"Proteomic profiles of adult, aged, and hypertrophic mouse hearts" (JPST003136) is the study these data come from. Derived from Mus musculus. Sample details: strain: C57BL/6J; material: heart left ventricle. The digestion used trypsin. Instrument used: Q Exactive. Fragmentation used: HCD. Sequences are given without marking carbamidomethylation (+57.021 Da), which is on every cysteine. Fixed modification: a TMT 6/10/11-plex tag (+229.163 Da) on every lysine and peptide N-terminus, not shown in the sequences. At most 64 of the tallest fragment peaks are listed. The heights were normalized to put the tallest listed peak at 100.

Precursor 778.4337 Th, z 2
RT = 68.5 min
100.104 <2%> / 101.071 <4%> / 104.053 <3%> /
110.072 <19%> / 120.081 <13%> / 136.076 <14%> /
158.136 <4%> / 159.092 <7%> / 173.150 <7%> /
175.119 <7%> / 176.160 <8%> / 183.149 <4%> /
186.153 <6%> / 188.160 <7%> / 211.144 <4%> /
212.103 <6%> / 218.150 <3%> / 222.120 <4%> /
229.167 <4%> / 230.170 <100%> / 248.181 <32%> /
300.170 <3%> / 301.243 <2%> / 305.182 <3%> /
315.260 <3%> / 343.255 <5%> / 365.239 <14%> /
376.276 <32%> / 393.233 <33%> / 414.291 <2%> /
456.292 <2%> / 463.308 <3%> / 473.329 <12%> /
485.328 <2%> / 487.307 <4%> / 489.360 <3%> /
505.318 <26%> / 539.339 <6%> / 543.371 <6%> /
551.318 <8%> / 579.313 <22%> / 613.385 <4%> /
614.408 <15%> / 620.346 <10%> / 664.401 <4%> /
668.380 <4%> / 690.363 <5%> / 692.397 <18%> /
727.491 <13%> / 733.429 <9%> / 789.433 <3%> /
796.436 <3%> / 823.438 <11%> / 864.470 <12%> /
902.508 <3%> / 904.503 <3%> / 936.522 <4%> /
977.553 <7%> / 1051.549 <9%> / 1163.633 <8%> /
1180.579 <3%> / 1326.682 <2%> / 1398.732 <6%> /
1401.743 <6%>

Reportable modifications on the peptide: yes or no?
No, none to report.

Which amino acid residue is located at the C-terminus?
It is lysine (K).

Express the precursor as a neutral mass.
In daltons, 1554.853, from (m/z − 1.00728) × 2.

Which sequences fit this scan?
YWLMLDEK [secure]

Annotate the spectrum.
230.170,cleaved tag
393.233,b1
376.276,y1
505.318,y2
579.313,b2
692.397,b3
365.239,a1
136.076,imm Y
864.470,y5
823.438,b4
620.346,y3
1051.549,b6
733.429,y4
551.318,a2
1163.633,y7
977.553,y6
159.092,imm W
936.522,b5
487.307,y2-H2O
664.401,a3
300.170,int. WL
104.053,imm M

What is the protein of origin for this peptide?
Prostaglandin E synthase 2 (Ptges2, Q8BWM0), residues 208 to 215.

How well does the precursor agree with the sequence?
Theoretical m/z 778.4334; mass error +0.4 ppm.

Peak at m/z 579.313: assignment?
At m/z 579.313 the ion is b2, which denotes the first 2 residues (YW), charge 1+.